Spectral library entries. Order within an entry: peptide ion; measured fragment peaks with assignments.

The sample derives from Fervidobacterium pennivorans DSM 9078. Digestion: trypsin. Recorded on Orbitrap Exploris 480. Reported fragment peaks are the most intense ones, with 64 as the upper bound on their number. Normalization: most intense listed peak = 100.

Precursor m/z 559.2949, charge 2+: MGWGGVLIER
120.080 <5>
127.087 <3>
129.102 <6>
130.065 <7>
130.086 <2>
132.080 <8>
136.075 <7>
143.118 <8>
144.048 <2>
147.113 <3>
155.081 <4>
159.091 <96> <W immonium>
161.074 <4> <a2+>
170.060 <10>
171.112 <2>
175.119 <18> <y1+>
183.149 <2>
185.165 <2> <internal VL-CO>
187.086 <4>
189.069 <9> <b2+>
199.087 <2>
199.179 <2>
213.159 <1> <internal VL>
214.118 <2> <internal GGV>
216.113 <8> <internal GW-CO>
226.532 <2>
226.563 <9>
227.081 <2>
244.107 <12> <internal GW>
248.161 <1>
249.161 <2>
256.108 <2>
269.125 <2>
270.181 <1> <internal GVL>
284.101 <2>
287.134 <2> <y2-NH3+>
299.207 <1>
301.129 <4> <internal GWG>
304.161 <6> <y2+>
327.201 <4> <internal GGVL>
347.153 <2> <a3+>
355.176 <2>
359.152 <1>
375.148 <4> <b3+>
383.170 <2>
400.217 <3> <y3-NH3+>
417.244 <9> <y3+>
429.221 <1>
432.168 <7> <b4+>
440.287 <1>
456.749 <11> <y8-NH3++>
485.759 <2>
530.328 <21> <y4+>
542.304 <1>
629.397 <8> <y5+>
686.417 <28> <y6+>
726.410 <3> <y7-NH3+>
727.384 <1>
743.438 <100> <y7+>
842.402 <2>
921.422 <2>
929.519 <14> <y8+>
986.539 <46> <y9+>
996.525 <1>
Certainty: high, 99%

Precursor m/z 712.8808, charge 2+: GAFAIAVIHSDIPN
120.081 <66> <F immonium>
129.102 <44>
130.065 <8>
130.086 <10>
133.061 <7> <y1+>
136.076 <43>
143.118 <10>
147.113 <14>
159.092 <27>
169.134 <8>
171.113 <11>
173.128 <11>
175.121 <10>
185.165 <20>
197.128 <11>
200.139 <6>
201.123 <10>
213.087 <15> <y2-NH3+>
213.160 <12>
218.150 <8>
226.537 <9>
226.569 <9>
230.114 <100> <y2+>
237.123 <7>
276.134 <21> <b3+>
331.235 <7>
347.172 <18> <b4+>
425.214 <5>
453.209 <11> <internal IHSD>
531.281 <6> <y10-NH3++>
538.302 <6>
555.325 <13>
566.289 <6>
611.357 <10>
611.850 <28>
623.311 <8>
630.365 <8> <b7+>
645.398 <6>
684.346 <14>
736.401 <16>
741.405 <14>
743.400 <9>
744.392 <8>
774.439 <5>
815.433 <6>
816.436 <6>
833.407 <9>
849.500 <6>
854.487 <14>
880.501 <6> <b9+>
888.482 <14>
899.431 <9>
903.495 <7>
928.520 <6>
929.521 <7>
954.461 <6>
963.448 <11>
965.508 <11> <y9+>
1051.546 <10>
1082.562 <24> <b11+>
1125.638 <10>
1152.583 <8>
1195.643 <11> <b12+>
1222.639 <8>
Certainty: high, 99%

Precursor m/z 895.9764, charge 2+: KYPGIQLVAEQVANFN
120.081 <62> <F immonium>
125.071 <12>
129.102 <100>
130.086 <9>
133.061 <18> <y1+>
136.076 <36> <Y immonium>
147.113 <22>
155.082 <9>
171.112 <12>
175.119 <11>
185.164 <9>
186.087 <18>
199.180 <20>
200.139 <8>
201.086 <9>
201.122 <8>
215.138 <8>
216.097 <9>
218.149 <9>
226.529 <8>
226.561 <58>
227.175 <13>
228.134 <9>
232.118 <38>
234.123 <29>
242.148 <11>
259.093 <10>
262.119 <26> <y2-H2O+>
263.101 <12> <y2-NH3+>
268.165 <11> <internal PGI>
272.170 <8>
280.130 <40> <y2+>
288.132 <9>
292.164 <16> <b2+>
301.187 <16>
329.143 <16> <internal AEQ>
333.154 <9> <internal ANF>
394.172 <8> <y3+>
396.226 <20> <internal PGIQ>
428.212 <11> <internal VAEQ>
432.240 <12>
509.311 <17> <internal PGIQL>
559.314 <12> <b5+>
608.378 <25> <internal PGIQLV>
609.374 <10>
614.335 <10> <b11++>
679.406 <10>
687.380 <10> <b6+>
800.458 <9> <b7+>
808.445 <9>
877.421 <8>
899.539 <25> <b8+>
900.527 <12>
936.518 <18>
969.476 <9>
970.573 <18> <b9+>
1035.570 <12>
1061.538 <10>
1062.522 <8>
1086.574 <11> <y10-H2O+>
1099.611 <18> <b10+>
1227.674 <26> <b11+>
1326.741 <17> <b12+>
1397.767 <10> <b13+>
Certainty: high, 99%